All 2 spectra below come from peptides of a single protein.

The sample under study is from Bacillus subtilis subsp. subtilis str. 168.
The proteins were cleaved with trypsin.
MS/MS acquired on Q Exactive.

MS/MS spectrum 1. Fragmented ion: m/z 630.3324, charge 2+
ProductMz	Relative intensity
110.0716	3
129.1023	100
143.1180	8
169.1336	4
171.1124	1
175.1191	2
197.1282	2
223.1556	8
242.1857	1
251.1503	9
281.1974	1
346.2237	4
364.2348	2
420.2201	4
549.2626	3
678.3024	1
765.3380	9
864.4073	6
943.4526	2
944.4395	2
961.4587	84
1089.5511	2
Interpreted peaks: 175.1191 y1 | 420.2201 y4 | 549.2626 y5 | 678.3024 y6 | 765.3380 y7 | 864.4073 y8 | 961.4587 y9 | 1089.5511 y10 | 171.1124 b2 | 943.4526 y9-H2O | 944.4395 y9-NH3 | 281.1974 b3-H2O | 143.1180 a2 | 169.1336 internal-PV-CO | 197.1282 internal-PV | 242.1857 internal-IK
Peptide matches: {"GIKPVSEEGTSR": "confident, 99%"}

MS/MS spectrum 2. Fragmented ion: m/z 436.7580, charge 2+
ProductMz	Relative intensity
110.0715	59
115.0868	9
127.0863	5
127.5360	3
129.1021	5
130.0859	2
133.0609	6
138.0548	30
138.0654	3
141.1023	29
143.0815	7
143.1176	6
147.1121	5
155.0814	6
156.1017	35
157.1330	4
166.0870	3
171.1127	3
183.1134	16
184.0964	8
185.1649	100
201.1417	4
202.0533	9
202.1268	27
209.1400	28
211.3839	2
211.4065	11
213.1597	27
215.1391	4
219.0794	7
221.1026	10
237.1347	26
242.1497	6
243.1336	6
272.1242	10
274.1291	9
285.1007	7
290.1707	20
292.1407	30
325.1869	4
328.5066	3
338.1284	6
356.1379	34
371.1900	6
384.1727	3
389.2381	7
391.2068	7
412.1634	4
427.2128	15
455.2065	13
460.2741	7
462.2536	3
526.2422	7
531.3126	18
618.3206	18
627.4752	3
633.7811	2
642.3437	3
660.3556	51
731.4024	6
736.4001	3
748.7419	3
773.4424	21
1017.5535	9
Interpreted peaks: 147.1121 y1 | 290.1707 y2 | 389.2381 y3 | 460.2741 y4 | 531.3126 y5 | 660.3556 y6 | 773.4424 y7 | 213.1597 b2 | 129.1021 y1-H2O | 130.0859 y1-NH3 | 642.3437 y6-H2O | 185.1649 a2 | 242.1497 internal-AAV | 272.1242 internal-EAA | 371.1900 internal-EAAV
Peptide matches: {"VLEAAVE(me)K": "probable, 90%"}

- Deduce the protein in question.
  Isocitrate dehydrogenase [NADP] (icd, P39126).

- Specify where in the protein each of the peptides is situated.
  VLEAAVEK (41-48), GIKPVSEEGTSR (188-199).

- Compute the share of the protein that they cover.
  Sequence coverage is 5% (20 of 423 residues).